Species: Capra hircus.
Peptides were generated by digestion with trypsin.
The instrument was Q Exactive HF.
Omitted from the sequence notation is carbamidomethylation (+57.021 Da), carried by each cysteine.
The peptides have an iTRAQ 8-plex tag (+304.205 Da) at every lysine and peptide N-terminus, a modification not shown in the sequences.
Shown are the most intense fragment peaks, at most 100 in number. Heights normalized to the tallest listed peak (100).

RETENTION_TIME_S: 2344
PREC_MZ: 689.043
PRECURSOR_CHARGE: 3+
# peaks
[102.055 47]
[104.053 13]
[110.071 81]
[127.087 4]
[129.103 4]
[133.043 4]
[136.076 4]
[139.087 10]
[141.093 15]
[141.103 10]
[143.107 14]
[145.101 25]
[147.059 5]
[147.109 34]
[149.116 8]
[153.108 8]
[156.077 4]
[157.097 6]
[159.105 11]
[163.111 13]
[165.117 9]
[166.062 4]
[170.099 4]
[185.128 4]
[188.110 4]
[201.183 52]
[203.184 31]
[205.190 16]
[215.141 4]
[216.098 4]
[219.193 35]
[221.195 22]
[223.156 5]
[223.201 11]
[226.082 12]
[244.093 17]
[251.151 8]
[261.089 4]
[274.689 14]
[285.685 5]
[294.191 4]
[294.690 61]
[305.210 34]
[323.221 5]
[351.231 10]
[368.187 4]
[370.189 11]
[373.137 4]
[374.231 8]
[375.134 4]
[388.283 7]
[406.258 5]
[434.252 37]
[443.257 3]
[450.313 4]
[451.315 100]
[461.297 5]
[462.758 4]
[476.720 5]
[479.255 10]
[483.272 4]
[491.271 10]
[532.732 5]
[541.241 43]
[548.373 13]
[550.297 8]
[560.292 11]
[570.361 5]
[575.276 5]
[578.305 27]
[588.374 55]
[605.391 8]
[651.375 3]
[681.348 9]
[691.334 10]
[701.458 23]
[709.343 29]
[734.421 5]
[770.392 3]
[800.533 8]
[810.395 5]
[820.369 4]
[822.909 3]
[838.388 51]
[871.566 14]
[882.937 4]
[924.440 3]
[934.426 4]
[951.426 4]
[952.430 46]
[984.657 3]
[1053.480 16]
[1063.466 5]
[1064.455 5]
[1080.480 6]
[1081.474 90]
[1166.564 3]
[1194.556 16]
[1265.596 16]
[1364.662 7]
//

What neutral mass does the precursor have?
2064.107 Da. Working: subtract the proton mass 1.00728 from the m/z, then multiply by 3.

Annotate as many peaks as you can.
y1 451.32, y2 588.37, y2²⁺ 294.69, y3 701.46, y3²⁺ 351.23, y4 800.53, y5 871.57, y6 984.66, b1 434.25, b2 491.27, b3 578.31, b4 709.34, b5 838.39, b6 952.43, b7 1081.47, b8 1194.56, b9 1265.60, b10 1364.66, y2-H2O 570.36, b3-H2O 560.29, b4-H2O 691.33, b5-H2O 820.37, b6-H2O 934.43, b7-H2O 1063.47, b7-NH3 1064.46, a1 406.26, a4 681.35, a5 810.40, a6 924.44, a7 1053.48, a8 1166.56, internal IA 185.13, internal EN-CO 216.10, internal LH-CO 223.16, internal EN-H2O 226.08, internal EN 244.09, internal LH 251.15, internal ME 261.09, internal MEN 375.13, immonium E 102.06, immonium M 104.05, immonium H 110.07, cleaved tag 305.21

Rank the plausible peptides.
1. EGSMENEIAVLHK (prob. 0.99)

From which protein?
calcium/calmodulin-dependent protein kinase (CAMK1, A0A452F3K8), residues 60 to 72.

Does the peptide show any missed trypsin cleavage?
None.

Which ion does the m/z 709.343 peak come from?
Identity of m/z 709.343: b4 - the first 4 residues (EGSM), charge 1+.

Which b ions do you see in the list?
b1, b2, b3, b4, b5, b6, b7, b8, b9 and b10.